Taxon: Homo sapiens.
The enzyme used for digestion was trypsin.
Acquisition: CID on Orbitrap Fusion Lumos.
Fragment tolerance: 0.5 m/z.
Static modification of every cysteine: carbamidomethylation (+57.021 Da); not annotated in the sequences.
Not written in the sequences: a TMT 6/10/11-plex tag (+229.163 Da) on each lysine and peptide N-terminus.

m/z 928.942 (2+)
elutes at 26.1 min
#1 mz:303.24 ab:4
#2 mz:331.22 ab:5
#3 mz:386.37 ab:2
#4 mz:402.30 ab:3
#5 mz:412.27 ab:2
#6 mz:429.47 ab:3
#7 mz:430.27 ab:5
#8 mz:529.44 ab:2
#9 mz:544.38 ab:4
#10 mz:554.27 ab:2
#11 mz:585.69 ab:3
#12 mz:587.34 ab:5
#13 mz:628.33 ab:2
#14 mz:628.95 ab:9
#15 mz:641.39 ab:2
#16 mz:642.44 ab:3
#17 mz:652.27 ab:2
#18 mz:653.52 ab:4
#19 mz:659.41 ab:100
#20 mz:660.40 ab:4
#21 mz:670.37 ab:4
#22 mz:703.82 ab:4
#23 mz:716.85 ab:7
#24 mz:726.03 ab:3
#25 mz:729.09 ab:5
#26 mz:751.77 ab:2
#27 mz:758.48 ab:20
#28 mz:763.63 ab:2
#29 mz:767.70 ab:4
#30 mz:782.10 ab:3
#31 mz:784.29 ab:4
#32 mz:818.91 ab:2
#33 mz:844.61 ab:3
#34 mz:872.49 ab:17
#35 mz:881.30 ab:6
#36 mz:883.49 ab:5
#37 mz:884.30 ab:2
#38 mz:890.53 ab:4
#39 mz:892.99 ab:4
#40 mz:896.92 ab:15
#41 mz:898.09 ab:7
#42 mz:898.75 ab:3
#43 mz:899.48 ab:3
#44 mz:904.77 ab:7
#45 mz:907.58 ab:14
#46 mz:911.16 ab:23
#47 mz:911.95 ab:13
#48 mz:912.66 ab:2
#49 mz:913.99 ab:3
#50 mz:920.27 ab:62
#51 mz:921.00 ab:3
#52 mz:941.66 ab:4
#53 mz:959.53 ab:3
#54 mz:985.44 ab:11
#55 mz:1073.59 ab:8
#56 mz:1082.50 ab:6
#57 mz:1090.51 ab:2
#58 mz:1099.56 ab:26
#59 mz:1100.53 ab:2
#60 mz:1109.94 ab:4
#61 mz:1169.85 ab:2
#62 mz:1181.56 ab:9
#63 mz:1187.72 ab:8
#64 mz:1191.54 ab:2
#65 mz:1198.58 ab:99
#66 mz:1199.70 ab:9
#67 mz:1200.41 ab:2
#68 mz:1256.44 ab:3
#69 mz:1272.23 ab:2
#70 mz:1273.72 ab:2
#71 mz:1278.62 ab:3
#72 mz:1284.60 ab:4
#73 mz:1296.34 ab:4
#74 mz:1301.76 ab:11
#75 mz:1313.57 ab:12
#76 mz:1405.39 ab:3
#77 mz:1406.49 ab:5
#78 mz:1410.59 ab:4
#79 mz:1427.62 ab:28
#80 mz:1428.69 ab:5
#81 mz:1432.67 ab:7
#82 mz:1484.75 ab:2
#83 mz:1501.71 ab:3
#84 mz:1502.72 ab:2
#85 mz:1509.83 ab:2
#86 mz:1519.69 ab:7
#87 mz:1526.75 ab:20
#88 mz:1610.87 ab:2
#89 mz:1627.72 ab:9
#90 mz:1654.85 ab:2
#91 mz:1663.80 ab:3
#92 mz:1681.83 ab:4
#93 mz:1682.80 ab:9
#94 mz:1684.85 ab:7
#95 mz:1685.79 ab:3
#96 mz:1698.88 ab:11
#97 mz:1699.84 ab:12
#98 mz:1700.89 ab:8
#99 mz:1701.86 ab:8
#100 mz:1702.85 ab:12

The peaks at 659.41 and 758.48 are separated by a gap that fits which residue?
That is a gap of 99.07, so it matches valine (V) (residue mass 99.07).

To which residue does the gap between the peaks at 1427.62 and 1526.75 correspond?
It works out to 99.13, which fits valine (V) (residue mass 99.07).

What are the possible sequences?
TVNDVNSNNNMSYR [0.99]

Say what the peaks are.
303.24 (a1); 331.22 (b1); 402.30 (a2); 412.27 (b2-H2O); 430.27 (b2); 544.38 (b3); 641.39 (b4-H2O); 642.44 (b4-NH3); 652.27 (y5-H2O); 659.41 (b4); 660.40 (b4 isotope); 670.37 (y5); 758.48 (b5); 784.29 (y6); 844.61 (a6); 872.49 (b6); 920.27 (parent-H2O++); 959.53 (b7); 985.44 (y8); 1073.59 (b8); 1082.50 (y9-NH3); 1099.56 (y9); 1100.53 (y9 isotope); 1181.56 (y10-NH3); 1187.72 (b9); 1198.58 (y10); 1199.70 (y10 isotope); 1273.72 (a10); 1284.60 (b10-NH3); 1301.76 (b10); 1313.57 (y11); 1410.59 (y12-NH3); 1427.62 (y12); 1428.69 (y12 isotope); 1432.67 (b11); 1501.71 (b12-H2O); 1519.69 (b12); 1526.75 (y13); 1654.85 (a13); 1682.80 (b13)